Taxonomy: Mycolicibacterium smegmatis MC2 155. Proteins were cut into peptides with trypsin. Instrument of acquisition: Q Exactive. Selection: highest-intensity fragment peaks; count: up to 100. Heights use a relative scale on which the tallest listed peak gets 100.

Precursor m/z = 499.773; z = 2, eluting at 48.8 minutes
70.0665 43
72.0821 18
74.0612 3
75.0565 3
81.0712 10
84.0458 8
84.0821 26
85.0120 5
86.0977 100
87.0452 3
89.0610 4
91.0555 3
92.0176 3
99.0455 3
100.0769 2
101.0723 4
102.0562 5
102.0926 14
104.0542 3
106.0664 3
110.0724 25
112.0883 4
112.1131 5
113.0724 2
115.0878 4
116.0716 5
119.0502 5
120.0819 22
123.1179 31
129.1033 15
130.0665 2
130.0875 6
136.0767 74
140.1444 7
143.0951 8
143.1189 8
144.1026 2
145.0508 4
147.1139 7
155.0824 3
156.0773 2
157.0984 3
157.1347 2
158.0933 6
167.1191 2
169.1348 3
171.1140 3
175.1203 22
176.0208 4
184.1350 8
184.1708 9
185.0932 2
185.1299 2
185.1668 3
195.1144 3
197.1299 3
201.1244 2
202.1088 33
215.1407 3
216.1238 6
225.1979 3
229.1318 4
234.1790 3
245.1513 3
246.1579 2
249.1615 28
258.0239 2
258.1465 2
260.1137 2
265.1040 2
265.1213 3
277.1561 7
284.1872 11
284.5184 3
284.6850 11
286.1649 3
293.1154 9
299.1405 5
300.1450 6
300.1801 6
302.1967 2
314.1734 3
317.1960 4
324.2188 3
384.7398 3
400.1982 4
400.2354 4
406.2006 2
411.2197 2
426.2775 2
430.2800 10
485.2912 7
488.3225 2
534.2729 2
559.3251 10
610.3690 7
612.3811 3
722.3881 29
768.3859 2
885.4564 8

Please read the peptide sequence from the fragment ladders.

Charge 2+ and m/z 499.773 put the neutral mass of the precursor at 997.531 Da.

For the y series, read from the C-terminus and start from water plus a proton (19.018):
y1 175.1203: +156.1025 = R
y2 246.1579: +71.0376 = A
y3 317.1960: +71.0381 = A
y4 430.2800: +113.0840 = L/I
y5 559.3251: +129.0451 = E
y6 722.3881: +163.0630 = Y
y7 885.4564: +163.0683 = Y
From the final y ion to the full peptide (MH+): 113.08 = L/I

So the match is IYYELAAR, and its mass works out to 997.523 Da. Note that the steps do not separate L from I.

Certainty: 99%
Explained peaks:
E-H2O immonium: 84.0458
L/I immonium: 86.0977
E immonium: 102.0562
R-NH3 immonium: 112.0883
Y immonium: 136.0767
y1-NH3: 158.0933
y1: 175.1203
y2-NH3: 229.1318
y2: 246.1579
a2: 249.1615
b2: 277.1561
internal ELA: 314.1734
y3: 317.1960
internal YEL: 406.2006
y4: 430.2800
y5: 559.3251
y6: 722.3881
y7: 885.4564